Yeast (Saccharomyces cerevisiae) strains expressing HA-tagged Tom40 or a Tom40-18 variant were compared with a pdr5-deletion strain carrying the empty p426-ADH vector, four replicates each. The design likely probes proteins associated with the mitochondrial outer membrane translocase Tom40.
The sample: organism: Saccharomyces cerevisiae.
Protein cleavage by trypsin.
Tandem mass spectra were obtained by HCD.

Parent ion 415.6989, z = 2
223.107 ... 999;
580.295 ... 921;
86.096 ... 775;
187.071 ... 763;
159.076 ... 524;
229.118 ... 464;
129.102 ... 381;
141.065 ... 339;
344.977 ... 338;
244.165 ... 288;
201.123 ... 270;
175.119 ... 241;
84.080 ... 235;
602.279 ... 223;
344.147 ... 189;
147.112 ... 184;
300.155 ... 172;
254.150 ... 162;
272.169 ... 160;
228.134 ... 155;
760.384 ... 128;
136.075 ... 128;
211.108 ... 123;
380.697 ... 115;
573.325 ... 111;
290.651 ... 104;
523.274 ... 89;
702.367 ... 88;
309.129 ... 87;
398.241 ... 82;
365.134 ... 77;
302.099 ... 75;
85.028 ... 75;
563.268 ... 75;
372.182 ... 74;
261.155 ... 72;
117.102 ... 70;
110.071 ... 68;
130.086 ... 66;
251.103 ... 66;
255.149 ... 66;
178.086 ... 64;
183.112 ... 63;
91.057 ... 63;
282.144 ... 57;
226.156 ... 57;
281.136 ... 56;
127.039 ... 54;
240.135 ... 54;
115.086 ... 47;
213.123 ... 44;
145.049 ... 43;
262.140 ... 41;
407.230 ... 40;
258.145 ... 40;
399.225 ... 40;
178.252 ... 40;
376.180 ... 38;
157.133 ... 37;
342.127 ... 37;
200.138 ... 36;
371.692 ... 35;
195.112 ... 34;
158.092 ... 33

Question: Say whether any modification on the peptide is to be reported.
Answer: Negative.

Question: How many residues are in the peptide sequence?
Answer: Length: 8 residues.

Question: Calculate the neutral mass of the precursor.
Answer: Take the m/z, subtract 1.00728, multiply what remains by 2, and you get 829.383 Da.

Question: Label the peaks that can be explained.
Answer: y(1) +R 175.119 | y(2) +P 272.169 | y(5) +GGH 523.274 | y(5)^2 262.140 | y(6) +G 580.295 | y(6)^2 290.651 | y(7)^2 +Y 372.182 | b(2) +SY 251.103 | y(1)-NH3 158.092 | y(6)-NH3 563.268 | a(2) 223.107 | GGGH internal 309.129 | Imm-H 110.071 | Imm-Y 136.075

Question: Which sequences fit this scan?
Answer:
* SYGGGHPR: firm